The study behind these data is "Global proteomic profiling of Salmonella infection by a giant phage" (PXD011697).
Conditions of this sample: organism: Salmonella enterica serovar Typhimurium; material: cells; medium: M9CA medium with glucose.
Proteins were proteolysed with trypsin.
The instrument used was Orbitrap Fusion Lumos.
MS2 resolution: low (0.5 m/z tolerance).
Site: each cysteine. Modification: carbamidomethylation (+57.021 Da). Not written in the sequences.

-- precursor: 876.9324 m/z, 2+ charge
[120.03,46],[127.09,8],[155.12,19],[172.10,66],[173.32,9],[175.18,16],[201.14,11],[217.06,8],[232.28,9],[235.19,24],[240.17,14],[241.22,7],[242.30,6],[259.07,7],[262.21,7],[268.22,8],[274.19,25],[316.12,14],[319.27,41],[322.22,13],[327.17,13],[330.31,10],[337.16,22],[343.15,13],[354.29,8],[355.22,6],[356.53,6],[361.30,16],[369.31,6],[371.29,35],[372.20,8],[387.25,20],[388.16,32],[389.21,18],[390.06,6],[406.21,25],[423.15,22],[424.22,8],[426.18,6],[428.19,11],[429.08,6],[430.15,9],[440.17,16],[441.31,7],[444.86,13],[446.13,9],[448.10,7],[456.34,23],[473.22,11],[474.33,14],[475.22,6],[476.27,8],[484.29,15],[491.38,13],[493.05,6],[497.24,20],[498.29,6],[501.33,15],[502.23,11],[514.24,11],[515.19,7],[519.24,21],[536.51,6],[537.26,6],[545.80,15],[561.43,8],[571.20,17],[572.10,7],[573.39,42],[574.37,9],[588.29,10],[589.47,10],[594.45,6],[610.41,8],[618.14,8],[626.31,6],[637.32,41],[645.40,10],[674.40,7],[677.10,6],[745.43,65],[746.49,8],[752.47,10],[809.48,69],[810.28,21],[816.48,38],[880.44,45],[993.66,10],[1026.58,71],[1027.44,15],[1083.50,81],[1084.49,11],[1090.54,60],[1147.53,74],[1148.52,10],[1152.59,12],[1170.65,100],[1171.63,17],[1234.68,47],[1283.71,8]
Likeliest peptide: GNFSLSGPLAGDTLTM[Oxidation]R, probability 99%
Mods: oxidation on M16
Elemental formula: C74H121N21O26S
Mass error: -0.6 ppm
Share of listed intensity explained: 41%
Neutral mass: 1751.850 Da
Matched peaks: 1147.53 = y11; 809.48 = y7; 172.10 = b2; 1090.54 = y10; 1234.68 = y12; 120.03 = Imm-F; 880.44 = y8; 319.27 = b3; 637.32 = y5; 388.16 = b4-H2O; 406.21 = b4; 423.15 = y3; 519.24 = b5; 810.28 = y7 isotope; 497.24 = y9^2; 155.12 = b2-NH3; 175.18 = y1; 501.33 = b5-H2O; 545.80 = y10^2; 322.22 = y2; 491.38 = a5; 645.40 = b7-H2O; 993.66 = y9; 1148.52 = y11 isotope; 588.29 = b6-H2O; 752.47 = y6; 424.22 = y3 isotope; 674.40 = y13^2